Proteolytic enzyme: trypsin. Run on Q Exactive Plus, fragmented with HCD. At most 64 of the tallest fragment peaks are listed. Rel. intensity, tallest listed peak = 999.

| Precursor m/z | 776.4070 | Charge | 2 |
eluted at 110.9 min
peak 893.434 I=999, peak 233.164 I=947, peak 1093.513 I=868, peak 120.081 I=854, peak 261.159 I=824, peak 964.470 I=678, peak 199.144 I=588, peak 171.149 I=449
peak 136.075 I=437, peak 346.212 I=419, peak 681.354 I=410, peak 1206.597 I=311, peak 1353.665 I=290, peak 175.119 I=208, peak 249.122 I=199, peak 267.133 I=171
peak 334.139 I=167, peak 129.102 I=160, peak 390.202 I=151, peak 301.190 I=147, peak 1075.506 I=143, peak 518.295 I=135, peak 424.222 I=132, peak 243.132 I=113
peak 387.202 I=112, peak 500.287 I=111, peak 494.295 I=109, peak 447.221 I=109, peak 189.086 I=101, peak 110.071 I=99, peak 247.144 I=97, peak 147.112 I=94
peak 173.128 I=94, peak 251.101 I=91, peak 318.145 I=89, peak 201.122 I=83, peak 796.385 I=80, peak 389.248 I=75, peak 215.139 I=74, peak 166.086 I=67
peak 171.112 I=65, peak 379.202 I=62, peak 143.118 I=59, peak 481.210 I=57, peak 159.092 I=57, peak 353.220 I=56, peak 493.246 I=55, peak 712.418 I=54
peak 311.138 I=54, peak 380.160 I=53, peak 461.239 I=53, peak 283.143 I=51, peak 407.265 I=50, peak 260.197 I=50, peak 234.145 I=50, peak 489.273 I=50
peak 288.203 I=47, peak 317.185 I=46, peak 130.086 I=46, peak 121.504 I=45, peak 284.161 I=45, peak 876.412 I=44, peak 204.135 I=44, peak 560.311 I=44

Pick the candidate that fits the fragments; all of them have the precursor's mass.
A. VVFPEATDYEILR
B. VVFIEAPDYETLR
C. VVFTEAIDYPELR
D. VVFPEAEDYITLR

B fits best.

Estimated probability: 0.99
Explained peaks:
y1: 175.119
y2: 288.203
y3: 389.248
y4: 518.295
y5: 681.354
y6: 796.385
y7: 893.434
y7++: 447.221
y8: 964.470
y9: 1093.513
y10: 1206.597
y11: 1353.665
b2: 199.144
b3: 346.212
y7-NH3: 876.412
y9-H2O: 1075.506
a2: 171.149
int. TL: 215.139
int. FI-CO: 233.164
int. IE: 243.132
int. VF: 247.144
int. FI: 261.159
int. FIE: 390.202
int. FIEA: 461.239
int. VFIE: 489.273
Imm-F: 120.081
Imm-Y: 136.075